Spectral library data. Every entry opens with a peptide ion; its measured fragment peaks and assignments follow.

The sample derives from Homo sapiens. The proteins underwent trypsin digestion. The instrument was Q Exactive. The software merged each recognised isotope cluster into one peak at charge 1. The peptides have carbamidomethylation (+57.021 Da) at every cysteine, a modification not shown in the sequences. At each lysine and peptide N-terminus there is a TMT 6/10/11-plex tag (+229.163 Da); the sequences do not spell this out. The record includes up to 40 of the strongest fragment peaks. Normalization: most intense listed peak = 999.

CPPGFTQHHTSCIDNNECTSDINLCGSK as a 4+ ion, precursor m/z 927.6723
110.07[112] [H immonium]
133.04[87] [C(cam) immonium]
201.12[60]
228.13[61] [int IN]
230.17[260] [whole tag]
362.21[148] [a1]
376.28[200] [y1]
390.20[494] [b1]
463.31[185] [y2]
464.15[59] [int CTSD]
520.33[741] [y3]
641.33[62] [b4]
680.36[999] [y4]
759.66[60]
788.40[73] [b5]
793.44[347] [y5]
806.38[61]
889.45[50] [b6]
890.46[110] [y6-NH3]
907.49[529] [y6]
1017.50[192] [b7]
1039.96[48] [b16-NH3²⁺]
1154.56[375] [b8]
1263.63[87] [a9]
1291.62[197] [b9]
1392.67[141] [b10]
1479.70[103] [b11]
1639.74[260] [b12]
1661.81[55]
1724.82[110] [a13]
1752.82[197] [b13]
1867.84[533] [b14]
1980.89[66]
1981.89[267] [b15]
2078.91[94] [b16-NH3]
2095.93[360] [b16]
2196.97[49] [a17]
2207.95[181] [b17-NH3]
2224.97[588] [b17]
2687.10[57]
Estimated confidence: 0.99

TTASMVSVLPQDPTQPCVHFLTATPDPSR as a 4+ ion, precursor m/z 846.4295
110.07[42] [H immonium]
115.09[54]
169.10[44]
175.12[67] [y1]
198.12[60] [int PQ-CO]
226.12[68] [int PQ]
230.17[68] [whole tag]
258.09[49] [int PC]
309.16[74]
324.12[36]
341.15[247] [int PQD]
342.18[57] [y3-NH3]
352.69[40]
357.16[35] [int PCV]
359.20[782] [y3]
503.30[116] [b3]
571.28[33] [y5]
572.32[116] [b4-H2O]
590.33[459] [b4]
667.30[47] [int PQDPTQ]
672.33[35] [y6]
693.38[52] [a5]
703.36[47] [b5-H2O]
721.37[614] [b5]
743.37[51] [y7]
773.42[36]
820.44[280] [b6]
844.41[90] [y8]
854.92[56] [y15-NH3²⁺]
889.46[999] [b7-H2O]
907.47[535] [b7]
957.50[122] [y9]
988.53[243] [b8-H2O]
1006.54[145] [b8]
1104.57[198] [y10]
1119.63[93] [b9]
1239.58[41]
1241.62[173] [y11]
1597.78[637] [y14]
1923.94[160] [y17]
Estimated confidence: 0.99

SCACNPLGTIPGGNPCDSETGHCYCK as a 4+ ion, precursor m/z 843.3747
183.15[50]
212.10[45] [int NP]
230.17[56] [whole tag]
281.12[32]
326.14[89] [int PGGN]
351.20[88]
373.12[55] [int PCD]
376.27[52] [y1]
477.23[59] [b2]
536.30[85] [y2]
548.27[180] [b3]
617.29[69]
680.30[37] [a4]
698.25[27]
699.37[119] [y3]
708.30[154] [b4]
731.33[109]
794.35[82] [a5]
821.34[28]
822.34[999] [b5]
859.40[221] [y4]
919.39[141] [b6]
987.46[43]
996.46[68] [y5]
1015.45[28] [b7-NH3]
1032.48[77] [b7]
1053.48[127] [y6]
1089.50[27] [b8]
1146.53[26]
1154.52[130] [y7]
1155.51[42]
1172.54[190] [b9-H2O]
1190.54[36] [b9]
1370.60[143] [y9]
1485.62[48] [y10]
1684.86[48]
1724.69[34] [y12-H2O]
1742.71[238] [y12]
2049.83[42] [y16-H2O]
2067.85[266] [y16]
Estimated confidence: 0.99

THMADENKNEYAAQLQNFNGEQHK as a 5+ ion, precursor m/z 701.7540
120.08[82] [F immonium]
136.08[84] [Y immonium]
200.10[71] [int AQ]
230.17[256] [whole tag]
300.16[83] [b3²⁺]
331.22[56] [b1]
376.28[377] [y1]
468.28[320] [b2]
513.33[360] [y2]
582.96[64]
588.63[55]
599.32[85] [b3]
624.36[79] [y3-NH3]
641.39[84] [y3]
670.35[154] [b4]
723.37[53]
785.38[461] [b5]
827.46[398] [y5]
882.44[67]
914.42[92] [b6]
923.45[56] [b12-NH3²⁺]
942.48[357]
1089.55[173]
1203.60[107]
1312.64[98]
1314.63[158]
1385.72[464] [b8]
1443.75[48] [y10]
1482.74[48] [b9-NH3]
1499.76[438] [b9]
1555.78[64]
1600.81[220] [a10]
1610.79[144] [b10-H2O]
1628.81[999] [b10]
1774.85[123] [b11-NH3]
1791.87[266] [b11]
1845.89[56] [b12-NH3]
1862.91[364] [b12]
1933.95[337] [b13]
2062.01[157] [b14]
Estimated confidence: 0.99